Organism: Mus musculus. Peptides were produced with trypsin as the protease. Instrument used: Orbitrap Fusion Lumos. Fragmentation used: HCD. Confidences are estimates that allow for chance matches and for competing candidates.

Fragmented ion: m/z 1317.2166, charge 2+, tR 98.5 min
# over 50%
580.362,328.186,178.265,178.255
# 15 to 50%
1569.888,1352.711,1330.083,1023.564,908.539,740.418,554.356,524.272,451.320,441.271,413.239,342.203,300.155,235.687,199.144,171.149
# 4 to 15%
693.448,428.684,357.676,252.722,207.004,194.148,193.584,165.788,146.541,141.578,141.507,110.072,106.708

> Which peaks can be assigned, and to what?
171.149 = a2, 199.144 = b2, 300.155 = int LAD, 328.186 = b3, 342.203 = int VEL, 413.239 = int LLAD, 441.271 = b4, 451.320 = y1, 554.356 = b5, 580.362 = y2, 693.448 = y3, 740.418 = b7, 908.539 = y5, 1023.564 = y6, 1352.711 = y9

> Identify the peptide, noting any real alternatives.
VVELLADIVQNSSLEDSQIEK(tmtpro) (prob. 0.99)